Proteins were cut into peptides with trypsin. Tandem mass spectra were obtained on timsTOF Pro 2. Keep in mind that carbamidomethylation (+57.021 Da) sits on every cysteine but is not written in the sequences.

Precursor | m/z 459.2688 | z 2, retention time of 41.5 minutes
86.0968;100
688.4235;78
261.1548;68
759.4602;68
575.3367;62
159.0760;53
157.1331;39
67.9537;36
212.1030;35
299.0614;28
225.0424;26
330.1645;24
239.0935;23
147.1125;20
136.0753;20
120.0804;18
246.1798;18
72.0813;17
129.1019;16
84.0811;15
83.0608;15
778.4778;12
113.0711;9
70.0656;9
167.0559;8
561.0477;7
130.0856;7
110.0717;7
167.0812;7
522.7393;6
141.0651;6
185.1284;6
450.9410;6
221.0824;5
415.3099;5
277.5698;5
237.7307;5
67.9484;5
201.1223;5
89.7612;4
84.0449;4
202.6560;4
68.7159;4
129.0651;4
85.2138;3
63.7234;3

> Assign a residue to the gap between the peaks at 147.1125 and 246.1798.
Gap of 99.0673 observed, consistent with residue mass 99.0684 for valine (V).

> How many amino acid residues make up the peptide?
Length: 9 residues.

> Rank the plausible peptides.
  ASALSELVK | 0.99

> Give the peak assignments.
imm V (72.08); imm E-H2O (84.04); imm K-NH3 (84.08); imm L/I (86.10); y1-H2O (129.10); y1-NH3 (130.09); b2-H2O (141.07); y1 (147.11); int. AL-CO (157.13); b2 (159.08); int. AL (185.13); int. LS (201.12); b3-H2O (212.10); y2 (246.18); int. LSE (330.16); y5 (575.34); y6 (688.42); y7 (759.46)

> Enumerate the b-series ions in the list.
b2.

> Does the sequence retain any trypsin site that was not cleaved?
The peptide contains none.

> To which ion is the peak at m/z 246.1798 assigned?
m/z 246.1798, ion y2, the last 2 residues (VK), charge 1+.

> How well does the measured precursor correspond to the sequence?
m/z (calc) = 459.2687; error = +0.1 ppm.